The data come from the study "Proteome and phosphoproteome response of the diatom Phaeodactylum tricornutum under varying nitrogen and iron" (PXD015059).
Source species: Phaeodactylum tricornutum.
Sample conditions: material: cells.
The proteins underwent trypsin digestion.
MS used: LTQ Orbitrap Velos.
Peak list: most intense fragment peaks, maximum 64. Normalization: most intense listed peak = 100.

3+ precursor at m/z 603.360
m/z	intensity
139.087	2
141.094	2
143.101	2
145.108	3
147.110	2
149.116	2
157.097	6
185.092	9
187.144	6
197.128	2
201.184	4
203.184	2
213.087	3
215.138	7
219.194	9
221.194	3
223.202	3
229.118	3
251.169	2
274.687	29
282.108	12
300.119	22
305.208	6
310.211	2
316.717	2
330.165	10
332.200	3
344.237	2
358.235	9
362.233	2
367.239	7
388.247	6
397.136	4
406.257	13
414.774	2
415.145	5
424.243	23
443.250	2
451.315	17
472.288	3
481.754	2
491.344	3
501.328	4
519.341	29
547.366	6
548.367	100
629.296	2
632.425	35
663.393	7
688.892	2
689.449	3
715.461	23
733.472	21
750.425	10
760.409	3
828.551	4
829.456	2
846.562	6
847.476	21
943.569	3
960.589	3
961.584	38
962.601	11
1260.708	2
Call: (itraq8)-TLLTLDPSDPK(itraq8)
ID confidence: 99%
Other contenders: none in contention
Chemical formula: C67[13C]14H138N18[15N]2O25
Monoisotopic mass: 1807.0552 Da
Share of listed intensity explained: 82%
Backbone bonds with an ion: 10 of 10
From protein: Small ribosomal subunit protein uS4 N-terminal domain-containing protein (PTTT1_LOCUS29513, A0A8J9X856)
Residues: 50-60
Taxon: Phaeodactylum tricornutum
Precursor neutral mass: 1807.058 Da
Residues the ladder does not order: none
Interpreted peaks:
internal-PS-CO	157.097
internal-PS	185.092
internal-LT-CO	187.144
internal-LT-H2O	197.128
internal-DP	213.087
internal-LT	215.138
internal-LD	229.118
y2(2+)	274.687
internal-DPS-H2O	282.108
internal-DPS	300.119
cleaved tag	305.208
internal-TLD	330.165
y3(2+)	332.200
b1	406.257
internal-DPSD	415.145
y5(2+)	424.243
internal-LTLD	443.250
y1	451.315
y6(2+)	481.754
a2	491.344
b2-H2O	501.328
b2	519.341
y2	548.367
b3	632.425
y3	663.393
b4-H2O	715.461
b4	733.472
y4	750.425
b5-H2O	828.551
b5	846.562
y5	847.476
b6-H2O	943.569
b6	961.584